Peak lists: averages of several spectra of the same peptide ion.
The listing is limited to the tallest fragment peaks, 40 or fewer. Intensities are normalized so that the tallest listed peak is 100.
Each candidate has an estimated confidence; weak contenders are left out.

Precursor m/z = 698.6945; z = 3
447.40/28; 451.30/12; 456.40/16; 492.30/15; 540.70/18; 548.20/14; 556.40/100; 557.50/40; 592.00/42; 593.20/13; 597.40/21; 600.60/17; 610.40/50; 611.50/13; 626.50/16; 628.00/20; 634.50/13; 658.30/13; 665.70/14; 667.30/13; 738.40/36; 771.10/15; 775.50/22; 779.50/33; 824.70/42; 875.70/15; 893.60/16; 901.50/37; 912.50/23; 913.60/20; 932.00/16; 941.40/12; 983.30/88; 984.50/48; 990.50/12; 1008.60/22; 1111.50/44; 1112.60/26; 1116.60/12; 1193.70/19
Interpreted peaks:
| m/z | ion |
|---|---|
| 447.40 | y4 |
| 610.40 | y5 +Y |
| 738.40 | y6 +Q |
| 901.50 | y7 +Y |
| 451.30 | y7(2+) |
| 1111.50 | y9 +PI |
| 556.40 | y9(2+) |
| 592.00 | y10(2+) +A |
| 912.50 | b8 |
| 492.30 | b9(2+) +A |
| 540.70 | b10(2+) +P |
| 1193.70 | b11 +I |
| 597.40 | b11(2+) |
| 824.70 | b14(2+) +YQY |
| 932.00 | b16(2+) +TN |
| 611.50 | y5 iso1 |
| 1112.60 | y9 iso1 |
Call: ILM[Oxidation]EQAPIAPIYQYTNGR
Conf.: strong
Other contenders: none
Modified residues: oxidation on M3
Elemental formula: C94H148N24O28S
Explained intensity: 52%
Protein: Periplasmic murein peptide-binding protein MppA (mppA, P77348)
Position in protein: 492-509

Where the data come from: Origin (species): Escherichia coli. Which fragmentation method? CID. Fragments were measured at unit resolution, so match them within 0.5 m/z.